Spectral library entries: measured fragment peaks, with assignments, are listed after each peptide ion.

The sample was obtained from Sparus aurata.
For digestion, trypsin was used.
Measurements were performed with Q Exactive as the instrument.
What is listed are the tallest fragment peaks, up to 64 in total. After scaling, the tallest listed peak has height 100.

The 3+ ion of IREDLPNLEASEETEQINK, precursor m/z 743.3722
196.557(5) / 199.180(13) / 212.102(16) int PN / 213.086(6) /
238.189(5) / 243.134(9) int LE / 244.128(5) y2-NH3 / 261.155(22) y2 /
280.166(5) / 283.039(5) / 325.185(6) int LPN / 374.238(10) y3 /
419.723(13) b7^2+ / 454.227(6) int PNLE / 476.265(10) b8^2+ / 502.297(11) y4 /
514.261(41) b4 / 610.818(5) b11-H2O^2+ / 627.344(62) b5 / 652.286(5) /
654.390(12) / 732.387(19) y6 / 786.244(8) / 813.363(5) /
838.439(100) b7 / 840.435(5) / 851.432(6) / 861.427(22) y7 /
878.232(5) / 914.351(5) / 923.528(11) a8 / 951.183(5) /
951.522(25) b8 / 972.458(6) y8-H2O / 982.534(5) / 990.469(8) y8 /
1077.500(29) y9 / 1080.565(20) b9 / 1148.546(22) y10 / 1151.600(17) b10 /
1238.613(6) / 1278.588(8) / 1295.623(5) / 1368.041(7)
ID confidence: 0.99

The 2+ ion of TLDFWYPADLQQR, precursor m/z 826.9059
120.081(23) immonium F / 133.043(10) / 159.091(38) immonium W / 175.119(12) y1 /
176.950(8) / 187.144(100) a2 / 201.123(20) / 215.139(37) b2 /
219.828(9) / 229.118(22) / 233.127(9) / 235.107(11) /
238.577(9) / 241.081(12) / 244.243(9) / 272.171(14) /
276.064(16) / 281.107(8) / 283.031(10) / 300.155(16) int ADL /
303.177(10) y2 / 306.159(12) / 311.935(8) / 312.154(8) b3-H2O /
330.165(80) b3 / 334.154(17) / 359.203(22) / 369.139(14) /
401.113(11) / 404.177(9) / 431.237(9) y3 / 442.250(9) /
449.237(12) / 471.221(12) / 476.234(18) / 506.264(8) /
544.319(35) y4 / 548.557(9) / 563.269(19) / 624.210(11) /
659.343(9) y5 / 676.347(14) / 716.407(96) / 736.374(18) /
800.363(14) / 804.409(11) / 829.497(12) / 830.494(13) /
875.445(37) / 949.489(29) / 954.038(9) / 976.557(24) /
990.498(84) y8 / 1075.565(20) / 1106.605(14) / 1112.554(24) /
1176.583(49) y9 / 1200.982(11) / 1242.670(11) / 1249.994(10) /
1265.627(25) / 1487.298(13) / 1687.273(11) / 1692.965(10)
ID confidence: 0.99

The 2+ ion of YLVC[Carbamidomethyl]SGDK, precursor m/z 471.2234
70.066(31) / 70.759(4) / 72.081(18) immonium V / 74.061(15) /
75.056(10) / 84.045(14) / 84.081(39) immonium K-NH3 / 86.097(76) immonium L/I /
86.100(4) / 87.358(4) / 92.487(6) / 101.071(6) /
102.055(6) / 102.092(4) / 110.072(13) / 120.081(8) /
124.039(3) / 129.066(5) / 129.102(28) y1-H2O / 130.086(19) y1-NH3 /
136.076(100) immonium Y / 141.066(6) / 144.407(4) / 147.113(21) y1 /
150.055(9) / 152.034(5) / 157.097(15) / 158.092(5) /
169.061(17) / 175.119(5) / 180.102(6) / 183.112(5) /
185.092(10) / 185.164(5) / 186.087(29) / 204.134(4) /
214.053(6) / 226.119(5) / 227.103(3) / 249.090(6) /
249.159(57) a2 / 277.154(16) b2 / 285.156(4) / 301.187(38) /
307.142(6) / 319.161(5) y3 / 348.157(7) / 369.199(5) /
406.192(11) y4 / 417.211(4) / 439.226(4) / 459.978(4) /
461.234(3) / 466.375(4) / 482.283(17) / 529.280(8) /
566.224(10) y5 / 594.287(4) / 595.365(9) / 665.292(19) y6 /
693.362(5) / 710.041(4) / 758.430(8) / 778.376(4) y7
ID confidence: 0.99